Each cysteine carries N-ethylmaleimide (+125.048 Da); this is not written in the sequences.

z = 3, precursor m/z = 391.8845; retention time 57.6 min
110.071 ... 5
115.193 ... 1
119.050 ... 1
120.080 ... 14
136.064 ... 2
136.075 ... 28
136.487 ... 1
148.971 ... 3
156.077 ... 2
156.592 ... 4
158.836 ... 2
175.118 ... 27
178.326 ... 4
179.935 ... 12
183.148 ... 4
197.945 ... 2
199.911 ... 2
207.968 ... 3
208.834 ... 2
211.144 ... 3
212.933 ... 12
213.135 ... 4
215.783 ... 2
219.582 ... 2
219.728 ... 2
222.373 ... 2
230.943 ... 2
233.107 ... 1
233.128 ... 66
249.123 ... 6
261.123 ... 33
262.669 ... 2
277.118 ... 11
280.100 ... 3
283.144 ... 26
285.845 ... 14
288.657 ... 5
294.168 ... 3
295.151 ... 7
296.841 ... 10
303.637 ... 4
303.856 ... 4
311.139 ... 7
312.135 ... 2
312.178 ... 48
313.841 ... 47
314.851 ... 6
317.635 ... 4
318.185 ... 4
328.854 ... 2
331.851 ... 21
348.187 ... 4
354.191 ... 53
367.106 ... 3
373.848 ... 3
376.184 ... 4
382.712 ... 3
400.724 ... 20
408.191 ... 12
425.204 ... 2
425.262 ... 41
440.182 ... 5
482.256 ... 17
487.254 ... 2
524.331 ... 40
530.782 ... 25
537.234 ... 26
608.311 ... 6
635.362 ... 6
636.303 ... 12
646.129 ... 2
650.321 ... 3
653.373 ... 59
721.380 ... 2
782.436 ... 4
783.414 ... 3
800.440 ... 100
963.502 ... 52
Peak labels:
m/z 110.071: immonium H
m/z 120.080: immonium F
m/z 136.075: immonium Y
m/z 156.592: y2^2
m/z 175.118: y1
m/z 183.148: a2
m/z 211.144: b2
m/z 213.135: y3^2
m/z 233.128: PY-CO internal
m/z 249.123: FE-CO internal
m/z 261.123: PY internal
m/z 262.669: y4^2
m/z 277.118: FE internal
m/z 283.144: YF-CO internal
m/z 294.168: y2-H2O
m/z 295.151: y2-NH3
m/z 311.139: YF internal
m/z 312.178: y2
m/z 318.185: y5-H2O^2
m/z 354.191: y8^3
m/z 376.184: FEV internal
m/z 400.724: y6^2
m/z 408.191: PYF internal
m/z 425.262: y3
m/z 440.182: YFE internal
m/z 482.256: y7^2
m/z 524.331: y4
m/z 530.782: y8^2
m/z 537.234: PYFE internal
m/z 635.362: y5-H2O
m/z 636.303: PYFEV internal
m/z 650.321: b5
m/z 653.373: y5
m/z 782.436: y6-H2O
m/z 783.414: y6-NH3
m/z 800.440: y6
m/z 963.502: y7
Peptide call: IPYFEVIHR - firm
Modified residues: none
Chemical formula: C57H84N14O13
Calculated monoisotopic mass: 1172.6342 Da
Precursor error: -2.2 ppm
Explained intensity: 79%
Backbone bonds with an ion: 8 of 8
Observed mass: 1172.632 Da
Order not fixed by the main ion series: none

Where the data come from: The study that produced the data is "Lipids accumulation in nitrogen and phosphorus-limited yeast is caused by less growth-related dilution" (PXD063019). Species in the dataset: Yarrowia lipolytica and Rhodotorula toruloides. Sample details: strain: IFO0880; material: cells; method: label-free data-dependent acquisition, Orbitrap Fusion Lumos. Digestion was done with trypsin. Frag. method: HCD.